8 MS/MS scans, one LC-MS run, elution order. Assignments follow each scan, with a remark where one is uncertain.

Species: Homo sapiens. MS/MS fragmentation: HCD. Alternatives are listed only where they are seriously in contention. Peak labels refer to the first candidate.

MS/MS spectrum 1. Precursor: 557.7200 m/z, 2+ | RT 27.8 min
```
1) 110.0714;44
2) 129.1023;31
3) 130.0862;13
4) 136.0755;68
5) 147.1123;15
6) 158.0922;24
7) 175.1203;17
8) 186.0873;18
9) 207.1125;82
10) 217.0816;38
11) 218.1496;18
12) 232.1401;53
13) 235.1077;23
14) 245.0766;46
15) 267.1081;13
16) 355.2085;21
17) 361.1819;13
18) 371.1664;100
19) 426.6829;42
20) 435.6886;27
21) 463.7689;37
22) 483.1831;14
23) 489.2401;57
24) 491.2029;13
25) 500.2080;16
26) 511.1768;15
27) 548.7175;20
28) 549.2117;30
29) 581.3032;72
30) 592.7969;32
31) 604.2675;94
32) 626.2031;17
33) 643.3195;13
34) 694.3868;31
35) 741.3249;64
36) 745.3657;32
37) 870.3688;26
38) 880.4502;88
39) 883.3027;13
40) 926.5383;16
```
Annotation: immonium H 110.0714 | y1-NH3 158.0922 | y1 175.1203 | a2 217.0816 | y2 232.1401 | b2 245.0766 | internal-EH 267.1081 | y3 361.1819 | y6++ 371.1664 | y7-H2O++ 426.6829 | y7++ 435.6886 | a4 483.1831 | y4 489.2401 | y8-H2O++ 491.2029 | y8++ 500.2080 | b4 511.1768 | p-H2O++ 548.7175 | p-NH3++ 549.2117 | y5 604.2675 | b5 626.2031 | y6 741.3249 | y7 870.3688 | b7 883.3027
Suggested sequence: DEEHDQEGR
Confidence: 99%
Intensity explained: 57%
Backbone bonds with an ion: 8 of 8
Source protein: DNA repair nuclease/redox regulator APEX1 (APEX1, P27695)
Organism: Homo sapiens

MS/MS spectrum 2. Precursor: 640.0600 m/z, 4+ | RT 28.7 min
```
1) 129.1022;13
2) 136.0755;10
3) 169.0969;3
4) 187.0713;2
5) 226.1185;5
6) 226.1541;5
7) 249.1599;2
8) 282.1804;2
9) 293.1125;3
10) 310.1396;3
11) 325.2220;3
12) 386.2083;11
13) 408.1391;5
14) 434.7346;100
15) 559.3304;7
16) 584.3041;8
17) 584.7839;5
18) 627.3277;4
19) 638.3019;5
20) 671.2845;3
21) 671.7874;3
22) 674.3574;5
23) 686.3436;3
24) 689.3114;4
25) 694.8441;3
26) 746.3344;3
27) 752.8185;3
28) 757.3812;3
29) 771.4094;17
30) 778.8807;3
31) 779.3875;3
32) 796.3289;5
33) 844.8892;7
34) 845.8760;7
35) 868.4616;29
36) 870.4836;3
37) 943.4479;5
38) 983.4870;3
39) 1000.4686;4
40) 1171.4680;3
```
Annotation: immonium Y 136.0755 | b2-NH3 226.1185 | b12++ 584.7839 | b6 686.3436 | b7 757.3812 | b16++ 844.8892 | b9 943.4479 | b10 1000.4686
Suggested sequence: KNDKEAAGEGPALYEDPPDQKTSP
Confidence: 90%
Intensity explained: 13%
Backbone bonds with an ion: 6 of 23
Source protein: DNA repair nuclease/redox regulator APEX1 (APEX1, P27695)
Organism: Homo sapiens

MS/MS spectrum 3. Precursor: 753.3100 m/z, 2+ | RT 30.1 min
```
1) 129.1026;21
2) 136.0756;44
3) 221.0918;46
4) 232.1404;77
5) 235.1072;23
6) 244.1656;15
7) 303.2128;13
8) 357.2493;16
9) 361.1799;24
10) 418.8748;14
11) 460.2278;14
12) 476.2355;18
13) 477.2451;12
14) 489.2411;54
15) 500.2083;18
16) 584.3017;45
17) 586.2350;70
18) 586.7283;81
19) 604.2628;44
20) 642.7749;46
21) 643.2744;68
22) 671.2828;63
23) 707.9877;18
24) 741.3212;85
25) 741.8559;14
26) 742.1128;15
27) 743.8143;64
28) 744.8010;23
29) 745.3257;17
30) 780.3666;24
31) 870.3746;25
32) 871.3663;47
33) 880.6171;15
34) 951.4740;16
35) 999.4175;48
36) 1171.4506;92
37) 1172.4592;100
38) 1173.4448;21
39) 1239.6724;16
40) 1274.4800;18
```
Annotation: immonium Y 136.0756 | b2 221.0918 | y2 232.1404 | y3 361.1799 | y4 489.2411 | y8++ 500.2083 | y10++ 586.2350 | y5 604.2628 | y11++ 642.7749 | y11++ iso1 643.2744 | y12++ 671.2828 | y6 741.3212 | p-H2O++ 743.8143 | y7 870.3746 | y8 999.4175 | y10 1171.4506 | y10 iso1 1172.4592
Suggested sequence: YGIGDEEHDQEGR with an M+1 precursor
Confidence: 90%
Intensity explained: 65%
Backbone bonds with an ion: 10 of 12
Source protein: DNA repair nuclease/redox regulator APEX1 (APEX1, P27695)
Organism: Homo sapiens

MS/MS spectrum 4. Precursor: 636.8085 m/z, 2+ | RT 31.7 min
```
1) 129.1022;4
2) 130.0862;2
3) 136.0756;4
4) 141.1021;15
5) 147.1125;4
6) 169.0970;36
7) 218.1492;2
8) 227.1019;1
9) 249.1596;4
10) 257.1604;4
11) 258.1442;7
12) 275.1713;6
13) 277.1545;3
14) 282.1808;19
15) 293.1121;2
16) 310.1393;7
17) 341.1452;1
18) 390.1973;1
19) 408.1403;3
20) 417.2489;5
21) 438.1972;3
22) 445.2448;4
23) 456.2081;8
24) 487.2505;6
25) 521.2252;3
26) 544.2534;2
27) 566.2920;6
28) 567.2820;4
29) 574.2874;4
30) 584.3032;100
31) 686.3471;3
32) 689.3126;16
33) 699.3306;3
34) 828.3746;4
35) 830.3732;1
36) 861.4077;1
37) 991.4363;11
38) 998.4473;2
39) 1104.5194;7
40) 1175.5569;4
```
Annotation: y1-H2O 129.1022 | y1-NH3 130.0862 | immonium Y 136.0756 | a2 141.1021 | y1 147.1125 | b2 169.0970 | internal-LY-CO 249.1596 | y2-H2O 257.1604 | y2-NH3 258.1442 | y2 275.1713 | internal-LY 277.1545 | b3 282.1808 | internal-YE 293.1121 | internal-DPP 310.1393 | internal-PDQ 341.1452 | y3 390.1973 | internal-YED 408.1403 | a4 417.2489 | internal-PPDQ 438.1972 | b4 445.2448 | y4 487.2505 | internal-LYED 521.2252 | y9-NH3++ 544.2534 | y5-H2O 566.2920 | y5-NH3 567.2820 | b5 574.2874 | y5 584.3032 | b6 689.3126 | y6 699.3306 | y7 828.3746 | y8 991.4363 | b9 998.4473 | y9 1104.5194 | y10 1175.5569
Suggested sequence: PALYEDPPDQK
Confidence: 99%
Intensity explained: 94%
Backbone bonds with an ion: 10 of 10
Source protein: DNA repair nuclease/redox regulator APEX1 (APEX1, P27695)
Organism: Homo sapiens

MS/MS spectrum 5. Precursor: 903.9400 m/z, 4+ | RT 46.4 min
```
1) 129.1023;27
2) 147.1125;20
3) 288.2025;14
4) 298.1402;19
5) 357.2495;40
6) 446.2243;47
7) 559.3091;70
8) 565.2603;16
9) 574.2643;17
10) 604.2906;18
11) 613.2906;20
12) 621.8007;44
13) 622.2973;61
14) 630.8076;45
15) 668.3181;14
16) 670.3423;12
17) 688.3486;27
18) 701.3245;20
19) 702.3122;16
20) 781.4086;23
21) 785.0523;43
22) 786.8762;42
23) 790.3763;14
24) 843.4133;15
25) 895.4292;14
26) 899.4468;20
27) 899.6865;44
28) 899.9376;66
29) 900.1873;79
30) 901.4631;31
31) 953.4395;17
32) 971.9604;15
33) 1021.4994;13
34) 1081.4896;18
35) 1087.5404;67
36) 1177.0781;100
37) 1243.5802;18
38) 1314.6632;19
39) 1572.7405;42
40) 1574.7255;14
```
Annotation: y1-H2O 129.1023 | y1 147.1125 | internal-PAE 298.1402 | y4 446.2243 | b9-H2O++ 565.2603 | b9++ 574.2643 | y6 604.2906 | b10-H2O++ 621.8007 | b10-H2O++ iso1 622.2973 | b10++ 630.8076 | y12-NH3++ 701.3245 | y21+++ 785.0523 | y14++ 786.8762 | y7 790.3763 | y15++ 843.4133 | p-H2O++++ 899.4468 | p-NH3++++ 899.6865 | b15++ 899.9376 | y8 953.4395 | y17++ 971.9604 | y9 1081.4896 | y21++ 1177.0781 | b10-NH3 1243.5802 | y14 1572.7405
Suggested sequence: [Acetyl]-QETKC[Carbamidomethyl]SENKLPAELQELPGLSHQYWSAPSDK
Confidence: 90%
Intensity explained: 62%
Backbone bonds with an ion: 12 of 30
Source protein: DNA repair nuclease/redox regulator APEX1 (APEX1, P27695)
Organism: Homo sapiens

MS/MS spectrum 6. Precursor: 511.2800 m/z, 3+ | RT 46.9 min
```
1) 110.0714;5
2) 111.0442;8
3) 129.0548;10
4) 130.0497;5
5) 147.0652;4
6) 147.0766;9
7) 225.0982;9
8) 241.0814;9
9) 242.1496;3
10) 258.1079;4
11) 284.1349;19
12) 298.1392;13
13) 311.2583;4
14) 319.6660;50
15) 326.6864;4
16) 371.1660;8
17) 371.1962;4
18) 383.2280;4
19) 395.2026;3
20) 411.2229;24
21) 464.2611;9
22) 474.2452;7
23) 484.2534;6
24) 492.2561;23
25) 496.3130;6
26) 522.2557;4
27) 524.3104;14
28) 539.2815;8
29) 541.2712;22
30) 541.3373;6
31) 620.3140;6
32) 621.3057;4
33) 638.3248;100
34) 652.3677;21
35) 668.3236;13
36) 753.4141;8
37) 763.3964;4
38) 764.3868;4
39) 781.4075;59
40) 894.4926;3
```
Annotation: immonium H 110.0714 | y1-NH3 130.0497 | y1 147.0766 | internal-SH 225.0982 | internal-LQ 242.1496 | internal-QE 258.1079 | y2 284.1349 | internal-PAE 298.1392 | y6++ 319.6660 | y3 371.1660 | a4 383.2280 | internal-GLSH 395.2026 | b4 411.2229 | y4 484.2534 | internal-PGLSH 492.2561 | a5 496.3130 | b5 524.3104 | internal-PAELQ 539.2815 | y5 541.2712 | y6-H2O 620.3140 | y6 638.3248 | b6 652.3677 | internal-PAELQE 668.3236 | a7 753.4141 | b7-H2O 763.3964 | b7-NH3 764.3868 | b7 781.4075 | b8 894.4926
Suggested sequence: LPAELQELPGLSHQ
Confidence: 90%
Intensity explained: 86%
Backbone bonds with an ion: 10 of 13
Source protein: DNA repair nuclease/redox regulator APEX1 (APEX1, P27695)
Organism: Homo sapiens

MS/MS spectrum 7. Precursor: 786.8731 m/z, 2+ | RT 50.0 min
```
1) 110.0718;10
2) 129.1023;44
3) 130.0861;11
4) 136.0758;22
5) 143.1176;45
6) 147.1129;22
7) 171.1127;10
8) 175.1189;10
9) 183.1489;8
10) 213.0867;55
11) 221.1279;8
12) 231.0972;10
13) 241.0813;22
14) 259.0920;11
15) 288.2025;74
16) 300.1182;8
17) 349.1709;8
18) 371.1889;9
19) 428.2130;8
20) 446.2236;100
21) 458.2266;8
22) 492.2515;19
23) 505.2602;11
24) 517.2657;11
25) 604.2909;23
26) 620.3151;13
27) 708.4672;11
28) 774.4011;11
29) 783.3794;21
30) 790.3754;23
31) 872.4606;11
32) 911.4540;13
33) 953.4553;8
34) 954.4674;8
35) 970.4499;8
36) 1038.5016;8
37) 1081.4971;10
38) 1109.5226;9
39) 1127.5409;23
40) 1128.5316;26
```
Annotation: immonium H 110.0718 | y1-H2O 129.1023 | y1-NH3 130.0861 | immonium Y 136.0758 | internal-GL-CO 143.1176 | y1 147.1129 | internal-GL 171.1127 | internal-PSD 300.1182 | y3 349.1709 | y4-H2O 428.2130 | y4 446.2236 | b5 492.2515 | y5 517.2657 | y6 604.2909 | b6 620.3151 | b7 783.3794 | y7 790.3754 | y8 953.4553 | y9 1081.4971 | b10-H2O 1109.5226 | b10 1127.5409
Suggested sequence: PGLSHQYWSAPSDK
Confidence: 99%
Intensity explained: 58%
Backbone bonds with an ion: 8 of 13
Source protein: DNA repair nuclease/redox regulator APEX1 (APEX1, P27695)
Organism: Homo sapiens

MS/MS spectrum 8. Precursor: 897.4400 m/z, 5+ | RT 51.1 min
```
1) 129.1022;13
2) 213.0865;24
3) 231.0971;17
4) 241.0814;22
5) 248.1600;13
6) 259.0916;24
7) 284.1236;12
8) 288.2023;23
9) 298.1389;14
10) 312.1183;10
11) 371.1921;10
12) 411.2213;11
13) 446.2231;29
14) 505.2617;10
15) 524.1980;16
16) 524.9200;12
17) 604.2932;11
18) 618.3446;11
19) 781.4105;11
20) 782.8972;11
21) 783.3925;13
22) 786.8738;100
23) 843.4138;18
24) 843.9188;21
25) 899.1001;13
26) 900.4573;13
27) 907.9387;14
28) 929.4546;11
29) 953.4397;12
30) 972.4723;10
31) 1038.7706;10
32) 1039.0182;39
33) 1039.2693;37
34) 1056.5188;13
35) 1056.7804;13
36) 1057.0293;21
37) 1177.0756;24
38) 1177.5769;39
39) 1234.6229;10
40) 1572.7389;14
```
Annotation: y1-H2O 129.1022 | internal-APD 284.1236 | b3 298.1389 | internal-LQE 371.1921 | internal-LPAE 411.2213 | y4 446.2231 | y14+++ 524.9200 | y6 604.2932 | y14++ 786.8738 | y15++ 843.4138 | y15++ iso1 843.9188 | y16++ 907.9387 | y8 953.4397 | y21++ 1177.0756 | y21++ iso1 1177.5769 | y14 1572.7389
Suggested sequence: EAPDILC[Carbamidomethyl]LQETKC[Carbamidomethyl]SENKLPAELQELPGLSHQYWSAPSDK with an M+1 precursor
Confidence: 55%